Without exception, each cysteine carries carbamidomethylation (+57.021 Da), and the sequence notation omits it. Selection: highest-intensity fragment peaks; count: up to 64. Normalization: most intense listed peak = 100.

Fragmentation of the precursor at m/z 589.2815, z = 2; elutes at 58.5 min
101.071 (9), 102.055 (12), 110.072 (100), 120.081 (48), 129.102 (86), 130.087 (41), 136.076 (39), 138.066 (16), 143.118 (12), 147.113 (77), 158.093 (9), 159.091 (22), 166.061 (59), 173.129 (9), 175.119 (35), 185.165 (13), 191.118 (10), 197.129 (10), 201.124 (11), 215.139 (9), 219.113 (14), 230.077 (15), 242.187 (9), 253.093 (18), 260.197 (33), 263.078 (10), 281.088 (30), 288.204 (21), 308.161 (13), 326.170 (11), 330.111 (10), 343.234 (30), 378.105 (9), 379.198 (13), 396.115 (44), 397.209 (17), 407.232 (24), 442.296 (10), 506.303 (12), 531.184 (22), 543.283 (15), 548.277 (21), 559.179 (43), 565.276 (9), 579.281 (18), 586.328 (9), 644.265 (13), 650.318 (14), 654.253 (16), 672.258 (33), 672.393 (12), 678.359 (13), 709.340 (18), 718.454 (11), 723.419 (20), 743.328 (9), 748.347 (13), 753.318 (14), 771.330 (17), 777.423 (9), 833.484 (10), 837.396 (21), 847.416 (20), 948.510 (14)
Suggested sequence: [+27.9949]-HDDYLVM[+15.9949]LK (90%)
Mods: formylation on the N-terminus and oxidation on M7
Molecular formula: C52H80N12O17S
Precursor error: -0.1 ppm
Explained intensity: 58%
Bond coverage: 8 of 8
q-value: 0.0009
Protein's organism: Homo sapiens
Neutral mass: 1176.548 Da
What each peak is: {"110.072": "immonium H", "129.102": "y1-H2O", "130.087": "y1-NH3", "136.076": "immonium Y", "138.066": "a1", "147.113": "y1", "166.061": "b1", "242.187": "y2-H2O", "253.093": "a2", "260.197": "y2", "263.078": "b2-H2O", "281.088": "b2", "343.234": "y3-CH4SO", "378.105": "b3-H2O", "396.115": "b3", "407.232": "y3", "506.303": "y4", "531.184": "a4", "559.179": "b4", "644.265": "a5", "654.253": "b5-H2O", "672.258": "b5", "718.454": "y6-CH4SO", "753.318": "b6-H2O", "771.330": "b6"}

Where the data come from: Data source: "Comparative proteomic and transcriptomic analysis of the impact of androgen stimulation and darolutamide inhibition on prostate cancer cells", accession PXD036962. Organism of origin: Homo sapiens. VCaP cells lysed in 5% SDS, trypsin digestion (S-trap), high-pH reverse phase fractionation into 6 fractions, 2 h nanoLC-MS/MS on Q Exactive Plus, label-free quantification with MaxQuant. Sample conditions: strain: VCaP; material: prostate cancer cell line. The proteins underwent trypsin digestion. For these measurements the instrument was Q Exactive Plus and fragmentation was done by HCD.